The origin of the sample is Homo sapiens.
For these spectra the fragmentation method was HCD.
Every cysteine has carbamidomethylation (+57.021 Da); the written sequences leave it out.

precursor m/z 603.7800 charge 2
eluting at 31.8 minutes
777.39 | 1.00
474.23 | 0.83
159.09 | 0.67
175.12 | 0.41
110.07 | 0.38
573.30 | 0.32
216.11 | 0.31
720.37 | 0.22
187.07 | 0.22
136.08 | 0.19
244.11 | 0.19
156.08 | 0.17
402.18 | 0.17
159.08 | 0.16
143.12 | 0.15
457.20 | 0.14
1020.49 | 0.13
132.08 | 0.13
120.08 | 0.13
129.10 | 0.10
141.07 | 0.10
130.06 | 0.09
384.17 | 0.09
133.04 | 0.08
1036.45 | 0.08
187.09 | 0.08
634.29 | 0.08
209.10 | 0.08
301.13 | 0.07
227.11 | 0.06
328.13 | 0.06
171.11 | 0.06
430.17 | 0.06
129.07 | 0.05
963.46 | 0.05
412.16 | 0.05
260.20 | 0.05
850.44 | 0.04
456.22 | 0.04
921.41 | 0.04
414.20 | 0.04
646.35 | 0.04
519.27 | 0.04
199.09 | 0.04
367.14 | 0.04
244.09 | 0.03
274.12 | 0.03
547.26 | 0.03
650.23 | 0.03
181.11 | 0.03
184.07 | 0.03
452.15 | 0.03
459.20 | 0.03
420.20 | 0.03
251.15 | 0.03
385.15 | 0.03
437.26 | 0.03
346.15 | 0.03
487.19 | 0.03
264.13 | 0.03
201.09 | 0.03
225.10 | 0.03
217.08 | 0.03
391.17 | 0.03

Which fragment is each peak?
y1 (175.12); y4 (474.23); y5 (573.30); y6 (720.37); y7 (777.39); y8 (963.46); y9 (1020.49); b2 (187.07); b4 (430.17); b5 (487.19); y4-H2O (456.22); y4-NH3 (457.20); b4-H2O (412.16); a2 (159.08); a4 (402.18); a5 (459.20); int GWG (301.13); int WGF (391.17); imm F (120.08); imm W (159.09)

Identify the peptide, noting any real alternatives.
1. GEGWGFVPSDR, 0.99

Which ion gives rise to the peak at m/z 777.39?
The peak at m/z 777.39 is the ion y7, which here means the last 7 residues (GFVPSDR), charge 1+.

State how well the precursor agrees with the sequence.
The deviation from the calculated m/z of 603.7805 is -0.9 ppm.

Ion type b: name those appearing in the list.
b2, b4 and b5.

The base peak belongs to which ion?
For m/z 777.39, the assignment is y7: the last 7 residues (GFVPSDR), charge 1+.